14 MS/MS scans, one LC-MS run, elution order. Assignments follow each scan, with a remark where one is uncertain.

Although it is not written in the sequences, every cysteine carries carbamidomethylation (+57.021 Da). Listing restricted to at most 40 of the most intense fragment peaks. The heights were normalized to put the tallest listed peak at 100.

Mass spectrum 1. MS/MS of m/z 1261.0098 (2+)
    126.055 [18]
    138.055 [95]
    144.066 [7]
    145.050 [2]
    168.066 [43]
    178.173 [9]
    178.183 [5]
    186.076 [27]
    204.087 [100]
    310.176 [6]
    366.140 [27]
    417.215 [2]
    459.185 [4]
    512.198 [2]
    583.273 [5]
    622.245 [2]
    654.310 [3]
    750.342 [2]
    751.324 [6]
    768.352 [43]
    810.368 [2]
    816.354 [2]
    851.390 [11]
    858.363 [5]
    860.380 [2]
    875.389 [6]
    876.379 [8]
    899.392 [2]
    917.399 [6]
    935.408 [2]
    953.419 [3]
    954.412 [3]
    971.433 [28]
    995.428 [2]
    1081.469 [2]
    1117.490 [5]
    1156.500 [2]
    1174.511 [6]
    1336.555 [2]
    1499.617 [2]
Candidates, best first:
1. NATGDYK carrying about 1753 Da of N-glycan of unsettled composition	0.90
Interpreted peaks:
    126.055 [18] n/a
    138.055 [95] ox HexNAc fragment
    144.066 [7] ox HexNAc fragment
    145.050 [2] n/a
    168.066 [43] ox HexNAc-2H2O
    178.173 [9] n/a
    178.183 [5] n/a
    186.076 [27] ox HexNAc-H2O
    204.087 [100] ox HexNAc
    310.176 [6] y2
    366.140 [27] ox HexHexNAc
    417.215 [2] n/a
    459.185 [4] b5
    512.198 [2] ox HexHexNAcFuc
    583.273 [5] y5
    622.245 [2] b6
    654.310 [3] y6
    750.342 [2] n/a
    751.324 [6] n/a
    768.352 [43] Y0
    810.368 [2] n/a
    816.354 [2] n/a
    851.390 [11] n/a
    858.363 [5] n/a
    860.380 [2] n/a
    875.389 [6] n/a
    876.379 [8] n/a
    899.392 [2] n/a
    917.399 [6] n/a
    935.408 [2] n/a
    953.419 [3] n/a
    954.412 [3] n/a
    971.433 [28] Y1
    995.428 [2] n/a
    1081.469 [2] n/a
    1117.490 [5] Y1+Fuc
    1156.500 [2] n/a
    1174.511 [6] Y2
    1336.555 [2] Y3
    1499.617 [2] n/a

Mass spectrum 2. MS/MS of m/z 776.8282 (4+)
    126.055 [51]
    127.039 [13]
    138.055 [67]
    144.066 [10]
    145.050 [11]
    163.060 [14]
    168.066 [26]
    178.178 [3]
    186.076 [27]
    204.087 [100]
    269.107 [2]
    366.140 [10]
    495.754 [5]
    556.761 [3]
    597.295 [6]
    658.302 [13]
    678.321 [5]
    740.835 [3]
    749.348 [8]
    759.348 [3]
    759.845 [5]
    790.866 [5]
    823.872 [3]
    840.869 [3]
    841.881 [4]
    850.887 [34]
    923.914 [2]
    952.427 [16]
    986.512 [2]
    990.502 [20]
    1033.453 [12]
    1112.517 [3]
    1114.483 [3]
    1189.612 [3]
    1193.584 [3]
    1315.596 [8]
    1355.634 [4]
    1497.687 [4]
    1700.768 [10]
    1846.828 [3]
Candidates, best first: unidentified

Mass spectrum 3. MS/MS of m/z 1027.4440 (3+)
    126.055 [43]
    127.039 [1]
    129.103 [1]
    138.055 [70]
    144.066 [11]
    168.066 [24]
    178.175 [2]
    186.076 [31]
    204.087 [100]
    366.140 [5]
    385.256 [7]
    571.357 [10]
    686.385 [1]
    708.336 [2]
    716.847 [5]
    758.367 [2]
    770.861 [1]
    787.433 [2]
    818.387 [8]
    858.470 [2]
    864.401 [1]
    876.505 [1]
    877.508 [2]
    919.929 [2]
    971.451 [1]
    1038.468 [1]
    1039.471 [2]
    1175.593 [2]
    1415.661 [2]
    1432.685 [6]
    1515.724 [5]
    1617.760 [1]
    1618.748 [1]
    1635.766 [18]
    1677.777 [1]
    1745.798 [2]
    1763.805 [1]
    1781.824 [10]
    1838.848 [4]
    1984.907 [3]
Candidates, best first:
1. GCKDN[Glycan:HexNAc5Hex3Fuc1]ATDSVPLR	0.90
Protein's organism: Mus musculus
Interpreted peaks:
    126.055 [43] n/a
    127.039 [1] n/a
    129.103 [1] n/a
    138.055 [70] ox HexNAc fragment
    144.066 [11] ox HexNAc fragment
    168.066 [24] ox HexNAc-2H2O
    178.175 [2] n/a
    186.076 [31] ox HexNAc-H2O
    204.087 [100] ox HexNAc
    366.140 [5] ox HexHexNAc
    385.256 [7] y3
    571.357 [10] y5
    686.385 [1] y6
    708.336 [2] n/a
    716.847 [5] Y0(2+)
    758.367 [2] n/a
    770.861 [1] n/a
    787.433 [2] y7
    818.387 [8] Y1(2+)
    858.470 [2] y8
    864.401 [1] n/a
    876.505 [1] n/a
    877.508 [2] n/a
    919.929 [2] Y2(2+)
    971.451 [1] n/a
    1038.468 [1] n/a
    1039.471 [2] n/a
    1175.593 [2] n/a
    1415.661 [2] n/a
    1432.685 [6] Y0
    1515.724 [5] n/a
    1617.760 [1] n/a
    1618.748 [1] n/a
    1635.766 [18] Y1
    1677.777 [1] n/a
    1745.798 [2] n/a
    1763.805 [1] n/a
    1781.824 [10] Y1+Fuc
    1838.848 [4] Y2
    1984.907 [3] Y2+Fuc

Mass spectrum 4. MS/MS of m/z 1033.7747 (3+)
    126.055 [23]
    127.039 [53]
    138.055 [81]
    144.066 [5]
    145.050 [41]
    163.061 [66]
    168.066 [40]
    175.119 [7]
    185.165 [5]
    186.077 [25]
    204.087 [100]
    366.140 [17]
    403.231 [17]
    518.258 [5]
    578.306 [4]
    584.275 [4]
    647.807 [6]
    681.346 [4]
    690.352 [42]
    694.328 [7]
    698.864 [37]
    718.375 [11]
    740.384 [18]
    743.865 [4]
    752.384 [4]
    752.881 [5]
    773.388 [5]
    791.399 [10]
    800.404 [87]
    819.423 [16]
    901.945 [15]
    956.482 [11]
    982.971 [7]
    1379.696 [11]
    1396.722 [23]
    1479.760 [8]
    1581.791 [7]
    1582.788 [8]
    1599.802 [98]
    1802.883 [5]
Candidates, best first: not identified

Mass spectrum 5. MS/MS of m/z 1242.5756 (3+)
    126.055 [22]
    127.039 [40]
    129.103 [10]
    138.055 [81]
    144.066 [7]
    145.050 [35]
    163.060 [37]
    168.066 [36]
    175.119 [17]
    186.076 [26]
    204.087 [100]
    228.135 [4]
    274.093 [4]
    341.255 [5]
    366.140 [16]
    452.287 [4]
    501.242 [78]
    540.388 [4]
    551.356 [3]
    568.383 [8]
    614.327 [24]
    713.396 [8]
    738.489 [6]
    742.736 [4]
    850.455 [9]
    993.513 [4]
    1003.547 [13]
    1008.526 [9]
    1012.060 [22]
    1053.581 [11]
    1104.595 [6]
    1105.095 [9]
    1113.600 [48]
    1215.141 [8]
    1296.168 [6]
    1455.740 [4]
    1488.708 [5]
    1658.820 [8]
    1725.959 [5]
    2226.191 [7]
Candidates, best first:
1. KLVQVGIYN[Glycan:HexNAc2Hex8]GTHVIPNDR	0.90
Interpreted peaks:
    126.055 [22] n/a
    127.039 [40] n/a
    129.103 [10] n/a
    138.055 [81] ox HexNAc fragment
    144.066 [7] ox HexNAc fragment
    145.050 [35] n/a
    163.060 [37] n/a
    168.066 [36] ox HexNAc-2H2O
    175.119 [17] y1
    186.076 [26] ox HexNAc-H2O
    204.087 [100] ox HexNAc
    228.135 [4] VQ internal
    274.093 [4] n/a
    341.255 [5] b3
    366.140 [16] ox HexHexNAc
    452.287 [4] b4-NH3
    501.242 [78] y4
    540.388 [4] a5
    551.356 [3] b5-NH3
    568.383 [8] b5
    614.327 [24] y5
    713.396 [8] y6
    738.489 [6] b7
    742.736 [4] Y1(3+)
    850.455 [9] y7
    993.513 [4] n/a
    1003.547 [13] n/a
    1008.526 [9] y9
    1012.060 [22] Y0(2+)
    1053.581 [11] n/a
    1104.595 [6] n/a
    1105.095 [9] n/a
    1113.600 [48] Y1(2+)
    1215.141 [8] Y2(2+)
    1296.168 [6] Y3(2+)
    1455.740 [4] y13
    1488.708 [5] n/a
    1658.820 [8] n/a
    1725.959 [5] n/a
    2226.191 [7] Y1

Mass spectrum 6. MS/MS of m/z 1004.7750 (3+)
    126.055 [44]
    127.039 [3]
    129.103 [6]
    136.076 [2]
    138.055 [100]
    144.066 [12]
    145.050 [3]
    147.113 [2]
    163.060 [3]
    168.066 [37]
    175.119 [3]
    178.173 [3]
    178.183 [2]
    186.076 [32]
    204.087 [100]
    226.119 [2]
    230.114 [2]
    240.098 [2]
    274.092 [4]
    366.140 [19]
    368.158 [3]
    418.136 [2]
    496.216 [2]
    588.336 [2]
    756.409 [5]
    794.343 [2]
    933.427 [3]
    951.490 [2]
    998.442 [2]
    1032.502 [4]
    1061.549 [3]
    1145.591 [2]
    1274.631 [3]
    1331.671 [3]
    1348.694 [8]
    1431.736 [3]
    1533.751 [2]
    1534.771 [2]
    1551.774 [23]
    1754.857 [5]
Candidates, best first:
1. TN[Glycan:HexNAc5Hex4]YTLHVIEMK	0.90
Interpreted peaks:
    126.055 [44] n/a
    127.039 [3] n/a
    129.103 [6] y1-H2O
    136.076 [2] imm(Y)
    138.055 [100] ox HexNAc fragment
    144.066 [12] ox HexNAc fragment
    145.050 [3] n/a
    147.113 [2] y1
    163.060 [3] n/a
    168.066 [37] ox HexNAc-2H2O
    175.119 [3] n/a
    178.173 [3] n/a
    178.183 [2] n/a
    186.076 [32] ox HexNAc-H2O
    204.087 [100] ox HexNAc
    226.119 [2] n/a
    230.114 [2] n/a
    240.098 [2] n/a
    274.092 [4] n/a
    366.140 [19] ox HexHexNAc
    368.158 [3] n/a
    418.136 [2] n/a
    496.216 [2] n/a
    588.336 [2] n/a
    756.409 [5] y6
    794.343 [2] n/a
    933.427 [3] n/a
    951.490 [2] n/a
    998.442 [2] n/a
    1032.502 [4] n/a
    1061.549 [3] n/a
    1145.591 [2] n/a
    1274.631 [3] n/a
    1331.671 [3] n/a
    1348.694 [8] Y0
    1431.736 [3] n/a
    1533.751 [2] n/a
    1534.771 [2] n/a
    1551.774 [23] Y1
    1754.857 [5] Y2

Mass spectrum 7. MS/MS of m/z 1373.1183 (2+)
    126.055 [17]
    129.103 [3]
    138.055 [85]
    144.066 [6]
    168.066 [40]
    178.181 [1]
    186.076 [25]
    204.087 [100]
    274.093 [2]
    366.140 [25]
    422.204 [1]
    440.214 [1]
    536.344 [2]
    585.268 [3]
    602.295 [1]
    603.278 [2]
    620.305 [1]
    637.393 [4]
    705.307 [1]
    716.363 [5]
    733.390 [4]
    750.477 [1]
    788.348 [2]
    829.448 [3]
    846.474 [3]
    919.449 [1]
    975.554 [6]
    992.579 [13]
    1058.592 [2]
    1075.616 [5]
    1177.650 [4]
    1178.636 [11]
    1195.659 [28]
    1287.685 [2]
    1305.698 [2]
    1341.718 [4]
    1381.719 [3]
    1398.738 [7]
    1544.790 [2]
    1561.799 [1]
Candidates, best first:
1. QNITYLLK plus an N-glycan near 1753 Da; its composition is open	0.90
Interpreted peaks:
    126.055 [17] n/a
    129.103 [3] y1-H2O
    138.055 [85] ox HexNAc fragment
    144.066 [6] ox HexNAc fragment
    168.066 [40] ox HexNAc-2H2O
    178.181 [1] n/a
    186.076 [25] ox HexNAc-H2O
    204.087 [100] ox HexNAc
    274.093 [2] n/a
    366.140 [25] ox HexHexNAc
    422.204 [1] n/a
    440.214 [1] b4-NH3
    536.344 [2] y4
    585.268 [3] n/a
    602.295 [1] b5-H2O
    603.278 [2] b5-NH3
    620.305 [1] b5
    637.393 [4] y5
    705.307 [1] n/a
    716.363 [5] b6-NH3
    733.390 [4] b6
    750.477 [1] y6
    788.348 [2] n/a
    829.448 [3] b7-NH3
    846.474 [3] b7
    919.449 [1] n/a
    975.554 [6] n/a
    992.579 [13] Y0
    1058.592 [2] n/a
    1075.616 [5] n/a
    1177.650 [4] n/a
    1178.636 [11] n/a
    1195.659 [28] Y1
    1287.685 [2] n/a
    1305.698 [2] n/a
    1341.718 [4] Y1+Fuc
    1381.719 [3] n/a
    1398.738 [7] Y2
    1544.790 [2] Y2+Fuc
    1561.799 [1] n/a

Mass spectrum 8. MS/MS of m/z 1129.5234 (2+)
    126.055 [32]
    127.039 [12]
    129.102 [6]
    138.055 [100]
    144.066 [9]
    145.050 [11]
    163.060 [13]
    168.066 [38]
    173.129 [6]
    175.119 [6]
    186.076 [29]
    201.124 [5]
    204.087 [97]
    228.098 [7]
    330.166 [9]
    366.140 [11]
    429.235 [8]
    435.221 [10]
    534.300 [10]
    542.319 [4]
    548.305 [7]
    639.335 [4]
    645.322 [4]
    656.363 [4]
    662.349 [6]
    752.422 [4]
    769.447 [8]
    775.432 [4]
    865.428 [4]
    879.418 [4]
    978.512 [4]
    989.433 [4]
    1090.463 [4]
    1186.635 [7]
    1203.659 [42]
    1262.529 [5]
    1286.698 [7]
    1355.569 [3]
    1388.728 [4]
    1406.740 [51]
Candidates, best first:
1. SLEVLN[Glycan:HexNAc2Hex4]LSSNK	0.90
Interpreted peaks:
    126.055 [32] n/a
    127.039 [12] n/a
    129.102 [6] y1-H2O
    138.055 [100] ox HexNAc fragment
    144.066 [9] ox HexNAc fragment
    145.050 [11] n/a
    163.060 [13] n/a
    168.066 [38] ox HexNAc-2H2O
    173.129 [6] a2
    175.119 [6] n/a
    186.076 [29] ox HexNAc-H2O
    201.124 [5] b2
    204.087 [97] ox HexNAc
    228.098 [7] n/a
    330.166 [9] b3
    366.140 [11] ox HexHexNAc
    429.235 [8] b4
    435.221 [10] y4
    534.300 [10] n/a
    542.319 [4] b5
    548.305 [7] y5
    639.335 [4] b6-NH3
    645.322 [4] y6-NH3
    656.363 [4] b6
    662.349 [6] y6
    752.422 [4] b7-NH3
    769.447 [8] b7
    775.432 [4] y7
    865.428 [4] n/a
    879.418 [4] n/a
    978.512 [4] n/a
    989.433 [4] n/a
    1090.463 [4] n/a
    1186.635 [7] n/a
    1203.659 [42] Y0
    1262.529 [5] n/a
    1286.698 [7] n/a
    1355.569 [3] n/a
    1388.728 [4] n/a
    1406.740 [51] Y1

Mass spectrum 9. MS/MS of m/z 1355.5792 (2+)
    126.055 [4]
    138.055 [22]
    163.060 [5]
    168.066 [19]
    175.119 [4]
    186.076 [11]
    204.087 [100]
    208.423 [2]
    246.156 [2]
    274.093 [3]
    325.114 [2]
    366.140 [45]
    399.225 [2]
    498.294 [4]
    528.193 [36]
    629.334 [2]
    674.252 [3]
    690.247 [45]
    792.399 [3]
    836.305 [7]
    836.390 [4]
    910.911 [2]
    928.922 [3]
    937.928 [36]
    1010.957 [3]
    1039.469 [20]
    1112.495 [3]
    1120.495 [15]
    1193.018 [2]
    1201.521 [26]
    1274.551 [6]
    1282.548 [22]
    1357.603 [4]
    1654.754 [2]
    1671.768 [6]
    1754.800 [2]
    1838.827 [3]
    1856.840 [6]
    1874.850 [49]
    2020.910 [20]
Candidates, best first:
1. ELGVVMYNCSCLAR plus an N-glycan near 1038 Da; its composition is open	0.90
Interpreted peaks:
    126.055 [4] n/a
    138.055 [22] ox HexNAc fragment
    163.060 [5] n/a
    168.066 [19] ox HexNAc-2H2O
    175.119 [4] y1
    186.076 [11] ox HexNAc-H2O
    204.087 [100] ox HexNAc
    208.423 [2] n/a
    246.156 [2] y2
    274.093 [3] n/a
    325.114 [2] n/a
    366.140 [45] ox HexHexNAc
    399.225 [2] b4
    498.294 [4] b5
    528.193 [36] ox Hex2HexNAc
    629.334 [2] b6
    674.252 [3] n/a
    690.247 [45] n/a
    792.399 [3] b7
    836.305 [7] n/a
    836.390 [4] Y0(2+)
    910.911 [2] n/a
    928.922 [3] n/a
    937.928 [36] Y1(2+)
    1010.957 [3] Y1+Fuc(2+)
    1039.469 [20] Y2(2+)
    1112.495 [3] Y2+Fuc(2+)
    1120.495 [15] Y3(2+)
    1193.018 [2] n/a
    1201.521 [26] Y4(2+)
    1274.551 [6] n/a
    1282.548 [22] Y5(2+)
    1357.603 [4] n/a
    1654.754 [2] n/a
    1671.768 [6] Y0
    1754.800 [2] n/a
    1838.827 [3] n/a
    1856.840 [6] n/a
    1874.850 [49] Y1
    2020.910 [20] Y1+Fuc

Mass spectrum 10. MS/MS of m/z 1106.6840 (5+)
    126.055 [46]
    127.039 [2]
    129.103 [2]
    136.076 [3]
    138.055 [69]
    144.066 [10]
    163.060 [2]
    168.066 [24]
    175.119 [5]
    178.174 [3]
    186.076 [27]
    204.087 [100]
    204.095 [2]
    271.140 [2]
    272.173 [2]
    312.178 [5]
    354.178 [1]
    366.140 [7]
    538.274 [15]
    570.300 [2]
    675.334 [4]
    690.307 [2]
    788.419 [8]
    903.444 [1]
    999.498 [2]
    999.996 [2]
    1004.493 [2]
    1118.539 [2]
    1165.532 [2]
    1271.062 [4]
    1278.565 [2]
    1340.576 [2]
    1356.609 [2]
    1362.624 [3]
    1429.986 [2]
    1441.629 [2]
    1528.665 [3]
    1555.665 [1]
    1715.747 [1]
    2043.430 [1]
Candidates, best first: not identified

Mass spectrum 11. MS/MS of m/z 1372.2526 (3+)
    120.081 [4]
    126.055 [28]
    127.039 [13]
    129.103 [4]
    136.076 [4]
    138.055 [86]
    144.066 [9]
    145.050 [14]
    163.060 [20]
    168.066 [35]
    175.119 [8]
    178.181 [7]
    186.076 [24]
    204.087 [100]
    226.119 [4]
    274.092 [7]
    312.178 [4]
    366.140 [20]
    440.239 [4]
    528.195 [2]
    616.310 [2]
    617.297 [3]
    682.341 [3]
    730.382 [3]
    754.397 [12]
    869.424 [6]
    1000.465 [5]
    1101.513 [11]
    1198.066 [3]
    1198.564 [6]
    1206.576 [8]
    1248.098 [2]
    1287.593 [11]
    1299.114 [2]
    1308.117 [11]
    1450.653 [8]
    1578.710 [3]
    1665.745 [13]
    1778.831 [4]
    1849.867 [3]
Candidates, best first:
1. FLNSTAISQYWTMDSNLQHR carrying about 1703 Da of N-glycan of unsettled composition	0.90
Interpreted peaks:
    120.081 [4] imm(F)
    126.055 [28] n/a
    127.039 [13] n/a
    129.103 [4] n/a
    136.076 [4] imm(Y)
    138.055 [86] ox HexNAc fragment
    144.066 [9] ox HexNAc fragment
    145.050 [14] n/a
    163.060 [20] n/a
    168.066 [35] ox HexNAc-2H2O
    175.119 [8] y1
    178.181 [7] n/a
    186.076 [24] ox HexNAc-H2O
    204.087 [100] ox HexNAc
    226.119 [4] n/a
    274.092 [7] n/a
    312.178 [4] y2
    366.140 [20] ox HexHexNAc
    440.239 [4] y3
    528.195 [2] ox Hex2HexNAc
    616.310 [2] b6-H2O
    617.297 [3] b6-NH3
    682.341 [3] n/a
    730.382 [3] b7-NH3
    754.397 [12] y6
    869.424 [6] y7
    1000.465 [5] y8
    1101.513 [11] y9
    1198.066 [3] n/a
    1198.564 [6] n/a
    1206.576 [8] Y0(2+)
    1248.098 [2] n/a
    1287.593 [11] y10
    1299.114 [2] n/a
    1308.117 [11] Y1(2+)
    1450.653 [8] y11
    1578.710 [3] y12
    1665.745 [13] y13
    1778.831 [4] y14
    1849.867 [3] y15

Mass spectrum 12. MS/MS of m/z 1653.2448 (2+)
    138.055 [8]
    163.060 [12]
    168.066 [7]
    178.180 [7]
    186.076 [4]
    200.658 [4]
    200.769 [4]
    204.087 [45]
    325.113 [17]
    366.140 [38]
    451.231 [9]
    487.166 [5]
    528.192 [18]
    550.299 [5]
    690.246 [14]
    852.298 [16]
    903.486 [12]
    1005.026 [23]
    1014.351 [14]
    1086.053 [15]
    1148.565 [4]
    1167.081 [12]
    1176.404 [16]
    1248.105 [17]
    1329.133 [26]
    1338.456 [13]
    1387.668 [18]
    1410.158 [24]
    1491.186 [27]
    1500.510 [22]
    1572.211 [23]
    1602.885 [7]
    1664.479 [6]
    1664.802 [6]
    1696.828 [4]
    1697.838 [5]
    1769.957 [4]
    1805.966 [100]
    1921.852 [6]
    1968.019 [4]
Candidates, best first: no peptide assigned

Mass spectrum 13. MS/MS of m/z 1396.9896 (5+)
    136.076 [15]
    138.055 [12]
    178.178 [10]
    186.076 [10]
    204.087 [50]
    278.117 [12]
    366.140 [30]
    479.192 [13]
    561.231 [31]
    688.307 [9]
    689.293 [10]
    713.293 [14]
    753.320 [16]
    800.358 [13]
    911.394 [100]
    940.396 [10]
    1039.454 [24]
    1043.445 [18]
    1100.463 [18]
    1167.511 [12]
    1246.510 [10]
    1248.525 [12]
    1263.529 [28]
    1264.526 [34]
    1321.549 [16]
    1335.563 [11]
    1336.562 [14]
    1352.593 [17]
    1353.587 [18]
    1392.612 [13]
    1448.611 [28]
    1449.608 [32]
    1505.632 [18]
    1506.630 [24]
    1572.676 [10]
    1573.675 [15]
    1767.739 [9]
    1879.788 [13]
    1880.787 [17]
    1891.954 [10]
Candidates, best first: unknown

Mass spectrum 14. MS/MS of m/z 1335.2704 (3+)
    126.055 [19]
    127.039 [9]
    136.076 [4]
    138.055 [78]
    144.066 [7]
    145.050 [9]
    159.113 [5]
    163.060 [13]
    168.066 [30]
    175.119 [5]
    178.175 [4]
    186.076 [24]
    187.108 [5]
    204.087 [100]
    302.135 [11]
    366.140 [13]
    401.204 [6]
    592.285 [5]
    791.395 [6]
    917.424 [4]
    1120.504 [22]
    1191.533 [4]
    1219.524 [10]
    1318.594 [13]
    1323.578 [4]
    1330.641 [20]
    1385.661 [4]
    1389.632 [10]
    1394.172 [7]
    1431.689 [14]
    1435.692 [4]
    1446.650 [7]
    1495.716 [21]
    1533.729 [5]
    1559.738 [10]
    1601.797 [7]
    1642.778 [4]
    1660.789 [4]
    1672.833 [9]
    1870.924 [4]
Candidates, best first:
1. SVDVYNIMCHVAGITPLPNNGSWSR with an N-glycan of about 1216 Da, composition not settled	0.90
Interpreted peaks:
    126.055 [19] n/a
    127.039 [9] n/a
    136.076 [4] imm(Y)
    138.055 [78] ox HexNAc fragment
    144.066 [7] ox HexNAc fragment
    145.050 [9] n/a
    159.113 [5] a2
    163.060 [13] n/a
    168.066 [30] ox HexNAc-2H2O
    175.119 [5] y1
    178.175 [4] n/a
    186.076 [24] ox HexNAc-H2O
    187.108 [5] b2
    204.087 [100] ox HexNAc
    302.135 [11] b3
    366.140 [13] ox HexHexNAc
    401.204 [6] b4
    592.285 [5] y5
    791.395 [6] b7
    917.424 [4] y8
    1120.504 [22] n/a
    1191.533 [4] a10
    1219.524 [10] b10
    1318.594 [13] b11
    1323.578 [4] n/a
    1330.641 [20] n/a
    1385.661 [4] n/a
    1389.632 [10] b12
    1394.172 [7] Y0(2+)
    1431.689 [14] n/a
    1435.692 [4] n/a
    1446.650 [7] b13
    1495.716 [21] Y1(2+)
    1533.729 [5] n/a
    1559.738 [10] b14
    1601.797 [7] n/a
    1642.778 [4] b15-H2O
    1660.789 [4] b15
    1672.833 [9] n/a
    1870.924 [4] b17

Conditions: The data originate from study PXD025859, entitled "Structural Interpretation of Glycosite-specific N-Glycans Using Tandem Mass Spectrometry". Conditions of this sample: organism: Mus musculus; material: brain; treatment: untreated; extract: MAX glycopeptide enrichment. Protein digestion was performed with trypsin. Acquisition: HCD on Orbitrap Fusion Lumos.